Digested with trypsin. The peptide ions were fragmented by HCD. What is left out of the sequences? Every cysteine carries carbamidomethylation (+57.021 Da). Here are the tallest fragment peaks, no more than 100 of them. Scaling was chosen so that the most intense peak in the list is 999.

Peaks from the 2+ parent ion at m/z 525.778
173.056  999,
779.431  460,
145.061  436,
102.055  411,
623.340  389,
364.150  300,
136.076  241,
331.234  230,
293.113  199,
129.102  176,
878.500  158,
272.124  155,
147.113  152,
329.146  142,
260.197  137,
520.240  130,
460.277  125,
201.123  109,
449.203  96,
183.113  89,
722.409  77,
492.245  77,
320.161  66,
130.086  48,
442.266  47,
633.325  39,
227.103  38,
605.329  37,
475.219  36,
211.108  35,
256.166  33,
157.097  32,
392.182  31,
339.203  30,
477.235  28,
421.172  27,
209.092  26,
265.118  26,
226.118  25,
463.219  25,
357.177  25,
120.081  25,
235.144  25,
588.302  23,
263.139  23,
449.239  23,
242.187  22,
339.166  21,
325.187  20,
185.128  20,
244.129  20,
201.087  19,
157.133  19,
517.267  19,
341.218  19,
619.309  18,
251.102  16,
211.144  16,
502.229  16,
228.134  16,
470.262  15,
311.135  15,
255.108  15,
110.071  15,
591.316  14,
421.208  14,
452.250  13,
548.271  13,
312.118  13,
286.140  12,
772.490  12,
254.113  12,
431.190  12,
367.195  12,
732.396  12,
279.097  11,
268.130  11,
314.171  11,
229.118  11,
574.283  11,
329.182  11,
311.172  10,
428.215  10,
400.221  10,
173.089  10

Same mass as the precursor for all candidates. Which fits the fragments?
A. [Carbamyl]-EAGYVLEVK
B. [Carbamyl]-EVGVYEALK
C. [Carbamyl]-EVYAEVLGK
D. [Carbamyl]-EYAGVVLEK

It is B, [Carbamyl]-EVGVYEALK. Matching the b and y ions to the spectrum gives 3 for A, 12 for B, 5 for C and 3 for D.

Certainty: confident
Assignments: imm. E at 102.055; y1-18 at 129.102; y1-17 at 130.086; imm. Y at 136.076; a1 at 145.061; y1 at 147.113; VG internal at 157.097; AL-28 internal at 157.133; b1 at 173.056; AL internal at 185.128; EA internal at 201.087; VY-28 internal at 235.144; y2-18 at 242.187; a2 at 244.129; b2-18 at 254.113; VGV internal at 256.166; y2 at 260.197; VY internal at 263.139; YE-28 internal at 265.118; b2 at 272.124; YE internal at 293.113; b3-18 at 311.135; EAL internal at 314.171; GVY internal at 320.161; b3 at 329.146; y3 at 331.234; YEA internal at 364.150; VYE internal at 392.182; a4 at 400.221; b4 at 428.215; y4-18 at 442.266; GVYE internal at 449.203; y4 at 460.277; VYEA internal at 463.219; YEAL internal at 477.235; parent-17^2+ at 517.267; y5-18 at 605.329; y5 at 623.340; y6 at 722.409; y7 at 779.431; y8 at 878.500